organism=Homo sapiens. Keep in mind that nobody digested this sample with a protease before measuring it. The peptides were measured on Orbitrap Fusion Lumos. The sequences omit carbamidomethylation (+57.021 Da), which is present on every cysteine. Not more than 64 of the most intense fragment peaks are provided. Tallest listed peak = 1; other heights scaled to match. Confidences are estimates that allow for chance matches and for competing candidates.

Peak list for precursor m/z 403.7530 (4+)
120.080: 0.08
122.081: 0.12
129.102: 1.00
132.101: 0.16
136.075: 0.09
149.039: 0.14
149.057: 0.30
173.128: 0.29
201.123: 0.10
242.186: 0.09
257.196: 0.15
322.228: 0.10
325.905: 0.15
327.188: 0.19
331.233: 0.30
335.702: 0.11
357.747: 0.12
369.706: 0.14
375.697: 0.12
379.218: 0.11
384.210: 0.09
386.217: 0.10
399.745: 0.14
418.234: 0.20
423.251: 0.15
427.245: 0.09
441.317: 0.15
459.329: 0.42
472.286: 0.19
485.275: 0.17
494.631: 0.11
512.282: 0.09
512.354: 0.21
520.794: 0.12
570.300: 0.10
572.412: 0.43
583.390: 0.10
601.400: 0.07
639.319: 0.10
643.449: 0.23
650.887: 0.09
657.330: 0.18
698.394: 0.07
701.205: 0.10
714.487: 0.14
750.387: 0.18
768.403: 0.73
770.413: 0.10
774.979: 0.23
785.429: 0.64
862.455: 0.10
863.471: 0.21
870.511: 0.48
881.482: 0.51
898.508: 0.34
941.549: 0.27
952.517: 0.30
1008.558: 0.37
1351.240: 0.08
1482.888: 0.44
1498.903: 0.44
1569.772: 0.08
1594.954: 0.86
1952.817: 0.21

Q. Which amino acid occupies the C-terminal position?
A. Leucine or isoleucine, symbol L/I.

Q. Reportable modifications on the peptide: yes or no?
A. No modification to report.

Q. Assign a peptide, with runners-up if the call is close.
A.
1. KERNGLSLAALKKAL	99%

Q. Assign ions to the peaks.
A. 132.101 y1, 322.228 y6^2, 331.233 y3, 357.747 y7^2, 384.210 b7-H2O^2, 441.317 y4-H2O, 459.329 y4, 485.275 b9^2, 512.282 b10-NH3^2, 520.794 b10^2, 572.412 y5, 643.449 y6, 698.394 b6, 714.487 y7, 768.403 b7-NH3, 785.429 b7, 870.511 a8, 881.482 b8-NH3, 898.508 b8, 952.517 b9-NH3